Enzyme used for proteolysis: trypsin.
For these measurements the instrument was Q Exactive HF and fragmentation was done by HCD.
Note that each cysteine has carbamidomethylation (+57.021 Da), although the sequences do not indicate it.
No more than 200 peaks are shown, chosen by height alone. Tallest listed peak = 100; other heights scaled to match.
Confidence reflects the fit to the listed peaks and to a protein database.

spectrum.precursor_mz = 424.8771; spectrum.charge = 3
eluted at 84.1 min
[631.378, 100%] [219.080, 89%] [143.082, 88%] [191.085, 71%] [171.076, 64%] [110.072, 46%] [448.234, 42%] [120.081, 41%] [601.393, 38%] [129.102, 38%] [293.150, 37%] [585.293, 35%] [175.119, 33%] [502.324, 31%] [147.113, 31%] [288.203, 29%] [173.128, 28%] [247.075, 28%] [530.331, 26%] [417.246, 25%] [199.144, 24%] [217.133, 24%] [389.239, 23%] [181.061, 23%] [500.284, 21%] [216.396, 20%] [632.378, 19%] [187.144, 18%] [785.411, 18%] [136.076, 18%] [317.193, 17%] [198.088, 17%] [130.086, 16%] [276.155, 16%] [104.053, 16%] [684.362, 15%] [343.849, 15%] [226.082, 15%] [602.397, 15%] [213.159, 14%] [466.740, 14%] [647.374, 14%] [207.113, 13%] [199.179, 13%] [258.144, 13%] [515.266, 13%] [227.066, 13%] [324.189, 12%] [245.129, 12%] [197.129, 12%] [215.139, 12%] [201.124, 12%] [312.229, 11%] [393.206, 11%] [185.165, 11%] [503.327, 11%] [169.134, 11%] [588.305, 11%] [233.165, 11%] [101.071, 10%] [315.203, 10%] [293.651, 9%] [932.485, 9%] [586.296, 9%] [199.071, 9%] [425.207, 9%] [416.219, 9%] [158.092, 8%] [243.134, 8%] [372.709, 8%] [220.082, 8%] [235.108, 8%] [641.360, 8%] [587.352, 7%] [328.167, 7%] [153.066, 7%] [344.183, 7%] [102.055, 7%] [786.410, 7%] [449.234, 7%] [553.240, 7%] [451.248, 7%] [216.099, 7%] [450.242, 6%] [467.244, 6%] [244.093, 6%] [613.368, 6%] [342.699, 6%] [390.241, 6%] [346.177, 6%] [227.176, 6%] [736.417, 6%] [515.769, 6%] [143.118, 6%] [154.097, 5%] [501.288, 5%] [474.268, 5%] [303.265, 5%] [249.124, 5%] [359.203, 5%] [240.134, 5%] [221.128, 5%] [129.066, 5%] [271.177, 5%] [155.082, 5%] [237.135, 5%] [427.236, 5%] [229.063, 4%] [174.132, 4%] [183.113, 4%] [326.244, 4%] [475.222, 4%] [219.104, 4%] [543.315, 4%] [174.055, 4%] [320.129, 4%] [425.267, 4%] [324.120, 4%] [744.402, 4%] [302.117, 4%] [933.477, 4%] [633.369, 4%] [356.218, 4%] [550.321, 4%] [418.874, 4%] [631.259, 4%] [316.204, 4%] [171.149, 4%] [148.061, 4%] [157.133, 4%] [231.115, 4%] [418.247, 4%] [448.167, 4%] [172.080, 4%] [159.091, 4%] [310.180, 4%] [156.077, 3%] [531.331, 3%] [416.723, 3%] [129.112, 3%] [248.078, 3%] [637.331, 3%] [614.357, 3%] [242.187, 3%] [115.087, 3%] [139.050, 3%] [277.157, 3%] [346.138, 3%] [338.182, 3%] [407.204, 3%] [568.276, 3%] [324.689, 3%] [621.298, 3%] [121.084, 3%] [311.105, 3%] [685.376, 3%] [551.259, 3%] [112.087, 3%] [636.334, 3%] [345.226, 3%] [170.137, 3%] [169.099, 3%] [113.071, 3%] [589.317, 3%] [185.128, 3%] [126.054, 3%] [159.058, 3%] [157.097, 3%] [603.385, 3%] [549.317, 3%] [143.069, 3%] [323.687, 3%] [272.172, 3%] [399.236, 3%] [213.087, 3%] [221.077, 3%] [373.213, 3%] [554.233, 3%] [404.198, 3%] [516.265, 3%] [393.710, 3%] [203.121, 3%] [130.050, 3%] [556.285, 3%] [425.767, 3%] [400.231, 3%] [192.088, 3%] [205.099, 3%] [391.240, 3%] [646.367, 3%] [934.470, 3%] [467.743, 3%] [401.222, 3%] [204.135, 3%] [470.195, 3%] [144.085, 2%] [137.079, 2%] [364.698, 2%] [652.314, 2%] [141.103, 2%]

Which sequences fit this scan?
QDPFTVHMAAR
Assignment confidence: very high

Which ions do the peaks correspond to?
175.12 y1; 317.19 y3; 448.23 y4; 585.29 y5; 293.15 y5 2+; 684.36 y6; 785.41 y7; 393.21 y7 2+; 932.49 y8; 466.74 y8 2+; 515.27 y9 2+; 343.85 y9 3+; 244.09 b2; 158.09 y1-NH3; 226.08 b2-H2O; 227.07 b2-NH3; 324.12 b3-NH3; 101.07 a1; 216.10 a2; 418.87 precursor-H2O 3+; 328.17 PFT-H2O internal; 338.18 TVH internal; 346.18 PFT internal; 104.05 imm. M; 110.07 imm. H; 112.09 imm. R-NH3; 120.08 imm. F; 129.11 imm. R; 121.08 imm. F iso1; 293.65 y5 2+ iso1; 344.18 y9 3+ iso1; 393.71 y7 2+ iso1; 449.23 y4 iso1; 467.24 y8 2+ iso1; 467.74 y8 2+ iso2; 515.77 y9 2+ iso1; 586.30 y5 iso1; 786.41 y7 iso1
Probably co-isolated: SMTLEIR (2+), giving 219.08 b2; 288.20 y2; 320.13 b3; 417.25 y3; 530.33 y4; 631.38 y5